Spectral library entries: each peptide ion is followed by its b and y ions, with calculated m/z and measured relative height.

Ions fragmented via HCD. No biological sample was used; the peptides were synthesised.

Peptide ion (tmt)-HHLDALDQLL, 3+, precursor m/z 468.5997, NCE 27
132.102;19 [y1] / 245.186;7 [y2] / 309.190;1 [b3(2+)]
366.703;7 [b4(2+)] / 367.229;1 [b1] / 402.222;27 [b5(2+)]
458.764;18 [b6(2+)] / 504.288;3 [b2] / 516.277;71 [b7(2+)]
580.307;100 [b8(2+)] / 617.372;3 [b3] / 636.849;9 [b9(2+)]
732.399;2 [b4] / 803.436;3 [b5] / 916.520;1 [b6]
1031.547;5 [b7] / 1159.606;1 [b8]

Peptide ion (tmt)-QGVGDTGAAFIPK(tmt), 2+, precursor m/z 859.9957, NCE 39
358.229;17 [b1] / 376.276;12 [y1] / 415.250;15 [b2]
473.328;100 [y2] / 514.319;13 [b3] / 571.340;4 [b4]
586.413;7 [y3] / 686.367;25 [b5] / 733.481;3 [y4]
787.415;3 [b6] / 804.518;2 [y5] / 844.436;8 [b7]
915.473;12 [b8] / 932.577;1 [y7] / 986.510;18 [b9]
1033.624;2 [y8] / 1133.579;13 [b10] / 1246.663;4 [b11]

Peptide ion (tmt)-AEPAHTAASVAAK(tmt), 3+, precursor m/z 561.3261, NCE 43
301.207;10 [b1] / 368.203;38 [b5(2+)] / 376.276;29 [y1]
418.727;31 [b6(2+)] / 430.250;35 [b2] / 447.313;34 [y2]
454.245;10 [b7(2+)] / 489.764;8 [b8(2+)] / 518.350;49 [y3]
527.303;16 [b3] / 533.280;3 [b9(2+)] / 598.340;100 [b4]
617.418;13 [y4] / 704.450;16 [y5] / 735.399;5 [b5]
775.488;11 [y6] / 846.525;8 [y7] / 947.572;3 [y8]

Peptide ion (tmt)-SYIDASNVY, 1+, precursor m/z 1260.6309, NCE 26
317.202;5 [b1] / 480.266;15 [b2] / 593.350;26 [b3]
708.377;80 [b4] / 779.414;36 [b5] / 866.446;31 [b6]
980.489;66 [b7] / 1079.557;100 [b8]

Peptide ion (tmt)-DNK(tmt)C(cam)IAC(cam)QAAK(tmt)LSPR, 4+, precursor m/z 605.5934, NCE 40
175.119;90 [y1] / 272.172;35 [y2] / 345.197;100 [b1]
359.204;26 [y3] / 408.753;39 [b3(2+)] / 415.276;3 [y5(2+)]
450.795;8 [y6(2+)] / 459.240;12 [b2] / 472.288;18 [y4]
486.314;9 [y7(2+)] / 488.768;80 [b4(2+)] / 545.310;50 [b5(2+)]
550.343;10 [y8(2+)] / 580.829;55 [b6(2+)] / 630.358;17 [y9(2+)]
650.029;23 [b11(3+)] / 654.378;3 [y13(3+)] / 660.844;26 [b7(2+)]
665.877;23 [y10(2+)] / 687.723;11 [b12(3+)] / 692.392;25 [y14(3+)]
716.734;7 [b13(3+)] / 722.419;7 [y11(2+)] / 724.873;17 [b8(2+)]
749.085;20 [b14(3+)] / 760.392;11 [b9(2+)] / 795.910;7 [b10(2+)]
802.434;8 [y12(2+)] / 816.498;5 [b3] / 900.583;8 [y6]
971.620;9 [y7] / 976.529;3 [b4] / 1259.709;6 [y9]
1330.746;8 [y10] / 1443.830;4 [y11]

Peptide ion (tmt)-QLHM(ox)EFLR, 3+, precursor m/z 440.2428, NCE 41
120.081;13 [immonium F] / 175.119;30 [y1] / 288.203;8 [y2]
304.690;11 [b3(2+)] / 358.229;100 [b1] / 378.207;1 [b4(2+)]
435.271;13 [y3] / 471.313;45 [b2] / 564.314;14 [y4]
608.372;3 [b3]

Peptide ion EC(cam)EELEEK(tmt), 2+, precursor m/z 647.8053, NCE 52
290.081;49 [b2] / 376.276;100 [y1] / 419.123;11 [b3]
505.318;59 [y2] / 634.361;31 [y3] / 747.445;10 [y4]

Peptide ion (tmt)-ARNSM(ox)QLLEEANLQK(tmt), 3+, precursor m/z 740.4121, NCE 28
309.213;7 [y3(2+)] / 366.234;4 [y4(2+)] / 376.276;67 [y1]
403.213;7 [b5(2+)] / 467.242;19 [b6(2+)] / 504.334;100 [y2]
523.784;44 [b7(2+)] / 580.326;48 [b8(2+)] / 617.418;41 [y3]
644.848;56 [b9(2+)] / 709.369;74 [b10(2+)] / 731.461;56 [y4]
744.888;52 [b11(2+)] / 801.909;44 [b12(2+)] / 802.498;19 [y5]
858.451;22 [b13(2+)] / 922.480;7 [b14(2+)] / 931.541;19 [y6]
1060.584;15 [y7] / 1173.668;4 [y8]